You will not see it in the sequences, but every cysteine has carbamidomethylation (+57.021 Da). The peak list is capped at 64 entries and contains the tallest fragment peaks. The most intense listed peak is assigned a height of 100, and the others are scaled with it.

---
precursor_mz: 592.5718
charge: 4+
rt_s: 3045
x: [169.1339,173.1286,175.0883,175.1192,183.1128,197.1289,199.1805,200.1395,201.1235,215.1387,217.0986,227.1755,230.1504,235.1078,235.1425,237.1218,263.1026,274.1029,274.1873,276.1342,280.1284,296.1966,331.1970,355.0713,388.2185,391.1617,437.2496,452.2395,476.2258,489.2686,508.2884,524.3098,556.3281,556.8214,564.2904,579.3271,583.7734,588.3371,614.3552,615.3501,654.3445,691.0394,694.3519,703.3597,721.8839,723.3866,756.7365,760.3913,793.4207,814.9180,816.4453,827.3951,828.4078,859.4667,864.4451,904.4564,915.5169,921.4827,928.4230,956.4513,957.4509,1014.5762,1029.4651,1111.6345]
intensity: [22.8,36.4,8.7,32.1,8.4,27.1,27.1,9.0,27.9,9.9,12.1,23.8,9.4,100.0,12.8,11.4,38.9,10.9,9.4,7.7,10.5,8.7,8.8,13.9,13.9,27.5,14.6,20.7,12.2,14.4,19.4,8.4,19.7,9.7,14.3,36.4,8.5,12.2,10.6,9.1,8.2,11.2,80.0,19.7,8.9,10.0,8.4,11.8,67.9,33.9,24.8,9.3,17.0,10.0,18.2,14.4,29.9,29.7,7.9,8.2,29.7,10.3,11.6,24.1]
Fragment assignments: y3 at 331.1970 | y4 at 388.2185 | y5 at 489.2686 | y6 at 588.3371 | y7 at 703.3597 | y8 at 816.4453 | y9 at 915.5169 | y10 at 1014.5762 | y11 at 1111.6345 | y11(2+) at 556.3281 | y22(3+) at 756.7365 | b2 at 201.1235 | b9 at 928.4230 | b2-H2O at 183.1128 | a2 at 173.1286 | a3 at 230.1504 | internal TGD at 274.1029 | internal PVV at 296.1966 | internal PVVLD at 524.3098
Suggested sequence: VTGDLTM[Oxidation]HGVTKPVVLDVTGPSK [confident, 99%]
Calculated mass: 2366.2515 Da | Mass error: +2.8 ppm | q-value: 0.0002 | Protein: YceI-like family protein (MXAN_5877, Q1D009) | Taxon: Myxococcus xanthus | Observed mass: 2366.258 Da

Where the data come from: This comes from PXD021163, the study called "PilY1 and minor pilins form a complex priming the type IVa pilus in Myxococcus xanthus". The sample under study is from Myxococcus xanthus DK 1622. Recorded for this sample: strain: DK1622 derivative. Digestion: trypsin. Mass spectrometer used: Q Exactive.